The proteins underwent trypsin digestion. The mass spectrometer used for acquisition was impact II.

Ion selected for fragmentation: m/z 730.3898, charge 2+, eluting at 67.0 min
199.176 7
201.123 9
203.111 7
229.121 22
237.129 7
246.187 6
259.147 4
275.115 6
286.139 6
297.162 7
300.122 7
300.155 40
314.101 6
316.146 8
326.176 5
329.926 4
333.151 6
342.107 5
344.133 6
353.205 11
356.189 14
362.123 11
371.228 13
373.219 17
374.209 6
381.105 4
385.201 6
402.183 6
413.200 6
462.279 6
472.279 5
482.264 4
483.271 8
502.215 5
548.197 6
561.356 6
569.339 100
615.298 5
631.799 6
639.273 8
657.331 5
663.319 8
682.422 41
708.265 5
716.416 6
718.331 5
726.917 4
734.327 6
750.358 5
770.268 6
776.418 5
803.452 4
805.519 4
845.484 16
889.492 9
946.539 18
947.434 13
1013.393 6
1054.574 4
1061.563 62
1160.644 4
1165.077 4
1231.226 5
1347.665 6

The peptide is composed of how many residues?
The peptide is 13 residues long.

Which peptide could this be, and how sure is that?
LDAVDTYIPVPTR (99%)

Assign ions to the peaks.
mz,ion
201.123,a2
229.121,b2
286.139,DAV internal
300.155,b3
356.189,y3-NH3
373.219,y3
374.209,YIP internal
472.279,y4
569.339,y5
615.298,b6
682.422,y6
845.484,y7
946.539,y8
1061.563,y9
1160.644,y10

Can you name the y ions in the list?
y3, y4, y5, y6, y7, y8, y9 and y10.

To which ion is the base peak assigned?
The ion y5 gives the peak at m/z 569.339; it corresponds to the last 5 residues (PVPTR), charge 1+.

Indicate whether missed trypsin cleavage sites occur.
It has none.